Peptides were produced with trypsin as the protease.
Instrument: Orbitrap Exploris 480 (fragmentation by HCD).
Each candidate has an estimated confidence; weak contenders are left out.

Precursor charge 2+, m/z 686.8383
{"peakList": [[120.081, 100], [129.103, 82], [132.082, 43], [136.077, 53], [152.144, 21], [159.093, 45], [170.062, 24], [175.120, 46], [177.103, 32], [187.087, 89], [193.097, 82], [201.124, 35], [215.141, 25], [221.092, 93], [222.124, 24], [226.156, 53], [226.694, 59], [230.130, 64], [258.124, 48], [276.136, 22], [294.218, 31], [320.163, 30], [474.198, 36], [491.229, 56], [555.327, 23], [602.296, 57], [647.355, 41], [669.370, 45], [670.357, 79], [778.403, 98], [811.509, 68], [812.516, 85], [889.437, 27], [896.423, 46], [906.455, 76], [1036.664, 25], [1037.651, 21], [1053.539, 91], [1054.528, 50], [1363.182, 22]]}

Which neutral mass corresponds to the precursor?
Subtract 1.00728 from the m/z and multiply the result by 2: 1371.662 Da.

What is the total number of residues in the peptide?
Its length is 11 residues.

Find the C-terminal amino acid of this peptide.
R = arginine.

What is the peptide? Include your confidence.
GYVFQMEMIVR
Match confidence: 0.99

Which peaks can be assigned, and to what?
| m/z | ion |
|---|---|
| 120.081 | Imm-F |
| 136.077 | Imm-Y |
| 175.120 | y1 |
| 193.097 | a2 |
| 221.092 | b2 |
| 320.163 | b3 |
| 647.355 | y5 |
| 778.403 | y6 |
| 889.437 | y7-NH3 |
| 906.455 | y7 |
| 1053.539 | y8 |

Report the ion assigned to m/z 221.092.
At m/z 221.092: b2, corresponding to the first 2 residues (GY), charge 1+.

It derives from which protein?
Dolichol-phosphate mannosyltransferase subunit 1 (DPM1, O60762), residues 206 to 216.

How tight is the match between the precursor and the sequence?
The error is -4.3 ppm relative to the theoretical m/z of 686.8412.

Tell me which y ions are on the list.
y1, y5, y6, y7 and y8.